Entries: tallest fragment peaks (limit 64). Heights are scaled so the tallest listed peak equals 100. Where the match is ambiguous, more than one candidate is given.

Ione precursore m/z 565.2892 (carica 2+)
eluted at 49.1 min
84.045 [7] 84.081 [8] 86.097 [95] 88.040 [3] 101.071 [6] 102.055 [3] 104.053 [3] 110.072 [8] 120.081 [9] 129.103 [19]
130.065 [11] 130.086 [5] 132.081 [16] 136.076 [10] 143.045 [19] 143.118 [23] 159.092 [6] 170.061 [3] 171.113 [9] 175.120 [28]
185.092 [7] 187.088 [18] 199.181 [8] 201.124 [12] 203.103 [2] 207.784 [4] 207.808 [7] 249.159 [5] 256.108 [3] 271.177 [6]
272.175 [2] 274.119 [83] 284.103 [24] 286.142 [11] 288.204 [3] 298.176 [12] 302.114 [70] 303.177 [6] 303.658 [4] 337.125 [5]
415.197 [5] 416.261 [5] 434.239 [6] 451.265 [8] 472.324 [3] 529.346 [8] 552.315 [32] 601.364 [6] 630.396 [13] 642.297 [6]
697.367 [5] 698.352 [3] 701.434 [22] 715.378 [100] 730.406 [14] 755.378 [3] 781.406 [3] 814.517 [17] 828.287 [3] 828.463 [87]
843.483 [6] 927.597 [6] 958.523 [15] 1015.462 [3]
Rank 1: DWLYTYLR (99%)
Mods: none
Error: +3.1 ppm
Intensity explained: 60%
Cleavages seen: 6 of 7
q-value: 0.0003
Order not fixed by the main ion series: D1-W2
Fragment annotation: 86.097 -> Imm-L/I; 88.040 -> a1; 136.076 -> Imm-Y; 159.092 -> Imm-W; 175.120 -> y1; 271.177 -> y2-NH3; 274.119 -> a2; 284.103 -> b2-H2O; 288.204 -> y2; 302.114 -> b2; 415.197 -> b3; 434.239 -> y3-NH3; 451.265 -> y3; 552.315 -> y4; 697.367 -> y5-H2O; 698.352 -> y5-NH3; 715.378 -> y5; 828.463 -> y6
Another precursor seems to contribute: GIDIEELLAR [z=2] - 171.113 -> b2; 286.142 -> b3; 472.324 -> y4; 601.364 -> y5; 730.406 -> y6; 958.523 -> y8

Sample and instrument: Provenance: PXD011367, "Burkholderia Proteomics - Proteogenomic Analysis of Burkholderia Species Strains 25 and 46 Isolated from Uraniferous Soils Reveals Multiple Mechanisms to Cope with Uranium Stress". The sample was prepared from Burkholderia sp. H5.7(2011). Sample conditions: strain: SRS-46; genome: SAMN08567954; material: cells; treatment: untreated (no uranium); dose: 0 µM uranium; time: 1 day; medium: 4 M medium with 0.04% yeast extract. Digest: trypsin. These spectra were measured on Q Exactive.